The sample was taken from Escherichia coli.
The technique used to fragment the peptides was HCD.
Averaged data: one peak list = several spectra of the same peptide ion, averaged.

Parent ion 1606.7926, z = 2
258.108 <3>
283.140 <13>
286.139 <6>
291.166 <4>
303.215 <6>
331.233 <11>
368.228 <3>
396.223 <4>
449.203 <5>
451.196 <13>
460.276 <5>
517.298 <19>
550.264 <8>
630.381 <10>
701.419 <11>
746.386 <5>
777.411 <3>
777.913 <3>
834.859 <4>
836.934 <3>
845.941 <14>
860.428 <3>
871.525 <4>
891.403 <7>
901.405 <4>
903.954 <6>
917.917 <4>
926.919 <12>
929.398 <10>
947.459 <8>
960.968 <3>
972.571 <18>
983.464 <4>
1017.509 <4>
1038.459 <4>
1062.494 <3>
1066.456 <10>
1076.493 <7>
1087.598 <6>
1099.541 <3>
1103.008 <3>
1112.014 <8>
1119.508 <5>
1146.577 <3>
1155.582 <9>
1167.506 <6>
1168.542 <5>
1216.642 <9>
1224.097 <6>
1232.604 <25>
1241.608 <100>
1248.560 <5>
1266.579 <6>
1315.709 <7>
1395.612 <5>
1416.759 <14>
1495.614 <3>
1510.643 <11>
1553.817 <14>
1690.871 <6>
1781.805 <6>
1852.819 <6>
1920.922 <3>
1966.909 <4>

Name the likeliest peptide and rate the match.
M(+15.99)EINVKGDLYIDDHHTVEDTGLALGEALK
Conf.: confident
Runners-up: none

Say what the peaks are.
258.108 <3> [internal GEA]
283.140 <13> [?]
286.139 <6> [internal GDL]
291.166 <4> [?]
303.215 <6> [?]
331.233 <11> [y3+]
368.228 <3> [?]
396.223 <4> [?]
449.203 <5> [internal GDLY]
451.196 <13> [?]
460.276 <5> [y4+]
517.298 <19> [y5+]
550.264 <8> [?]
630.381 <10> [y6+]
701.419 <11> [y7+]
746.386 <5> [?]
777.411 <3> [y15++]
777.913 <3> [y15++ isotope]
834.859 <4> [?]
836.934 <3> [y16-H2O++]
845.941 <14> [y16++]
860.428 <3> [?]
871.525 <4> [y9+]
891.403 <7> [?]
901.405 <4> [?]
903.954 <6> [?]
917.917 <4> [?]
926.919 <12> [?]
929.398 <10> [?]
947.459 <8> [?]
960.968 <3> [y18++]
972.571 <18> [y10+]
983.464 <4> [?]
1017.509 <4> [y19++]
1038.459 <4> [?]
1062.494 <3> [?]
1066.456 <10> [?]
1076.493 <7> [?]
1087.598 <6> [y11+]
1099.541 <3> [?]
1103.008 <3> [?]
1112.014 <8> [?]
1119.508 <5> [?]
1146.577 <3> [y21-H2O++]
1155.582 <9> [y21++]
1167.506 <6> [?]
1168.542 <5> [?]
1216.642 <9> [y12+]
1224.097 <6> [?]
1232.604 <25> [y23-H2O++]
1241.608 <100> [y23++]
1248.560 <5> [?]
1266.579 <6> [?]
1315.709 <7> [y13+]
1395.612 <5> [?]
1416.759 <14> [y14+]
1495.614 <3> [?]
1510.643 <11> [?]
1553.817 <14> [y15+]
1690.871 <6> [y16+]
1781.805 <6> [?]
1852.819 <6> [?]
1920.922 <3> [y18+]
1966.909 <4> [?]

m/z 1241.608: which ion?
The peak at m/z 1241.608 is assigned to y23++, which represents the last 23 residues (GDLYIDDHHTVEDTGLALGEALK), charge 2+.

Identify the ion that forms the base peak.
Ion: y23++. m/z: 1241.608. Corresponds to the last 23 residues (GDLYIDDHHTVEDTGLALGEALK), charge 2+.

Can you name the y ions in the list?
y3, y4, y5, y6, y7, y9, y10, y11, y12, y13, y14, y15, y16, y18, y19, y21 and y23.

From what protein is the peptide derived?
Histidine biosynthesis bifunctional protein HisB (hisB, P06987), residues 216 to 244.